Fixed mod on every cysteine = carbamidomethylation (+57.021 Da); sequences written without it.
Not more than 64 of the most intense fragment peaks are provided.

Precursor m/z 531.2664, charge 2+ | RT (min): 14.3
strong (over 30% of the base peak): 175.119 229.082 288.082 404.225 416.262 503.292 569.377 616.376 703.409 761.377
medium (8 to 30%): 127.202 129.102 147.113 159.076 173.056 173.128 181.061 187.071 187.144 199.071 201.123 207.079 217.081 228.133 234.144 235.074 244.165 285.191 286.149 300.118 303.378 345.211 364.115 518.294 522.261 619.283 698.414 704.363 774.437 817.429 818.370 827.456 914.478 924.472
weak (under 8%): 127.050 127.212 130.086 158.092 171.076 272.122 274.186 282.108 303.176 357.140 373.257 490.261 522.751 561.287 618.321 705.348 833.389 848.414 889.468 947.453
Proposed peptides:
1) GDDASLVTQR | 99%
Modified residues: none
Molecular formula: C42H72N14O18
Explained intensity: 28%
Cleavages seen: 8 of 9
Neutral mass: 1060.518 Da
Order not shown by the fragments: G1-D2
Peak assignments: 158.09 y1-NH3, 173.06 b2, 175.12 y1, 286.15 y2-NH3, 288.08 b3, 303.18 y2, 404.23 y3, 503.29 y4, 522.26 precursor-H2O(2+), 522.75 precursor-NH3(2+), 616.38 y5, 703.41 y6, 774.44 y7, 889.47 y8

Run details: Protein cleavage by trypsin. Fragmentation by HCD.